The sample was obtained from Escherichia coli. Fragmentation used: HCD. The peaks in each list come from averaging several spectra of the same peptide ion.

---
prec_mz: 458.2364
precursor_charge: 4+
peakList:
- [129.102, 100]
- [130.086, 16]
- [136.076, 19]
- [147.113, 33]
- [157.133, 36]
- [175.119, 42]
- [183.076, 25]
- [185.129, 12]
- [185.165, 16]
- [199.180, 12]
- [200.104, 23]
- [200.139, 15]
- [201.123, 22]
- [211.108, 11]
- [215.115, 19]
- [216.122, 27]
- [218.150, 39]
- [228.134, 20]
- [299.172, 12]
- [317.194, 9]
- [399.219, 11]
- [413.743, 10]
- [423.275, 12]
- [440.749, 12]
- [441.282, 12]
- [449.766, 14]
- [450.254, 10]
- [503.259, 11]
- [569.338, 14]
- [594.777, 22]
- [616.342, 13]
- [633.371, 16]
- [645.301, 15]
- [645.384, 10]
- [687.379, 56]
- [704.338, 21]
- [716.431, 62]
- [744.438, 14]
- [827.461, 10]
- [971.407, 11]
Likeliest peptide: ALDLKTPGREDATEDAK (90%)
PTMs: none; Chemical formula: C76H128N22O30; Share of listed intensity explained: 36%; Bonds covered: 5 of 16; Organism: Escherichia coli; Order not shown by the fragments: A1-L2, D3-K5, P7-D15
Interpreted peaks:
- y1-H2O, 129.102
- y1-NH3, 130.086
- y1, 147.113
- a2, 157.133
- b2, 185.129
- y2-H2O, 200.139
- y2-NH3, 201.123
- y2, 218.150
- y11^2, 594.777
- y12^2, 645.301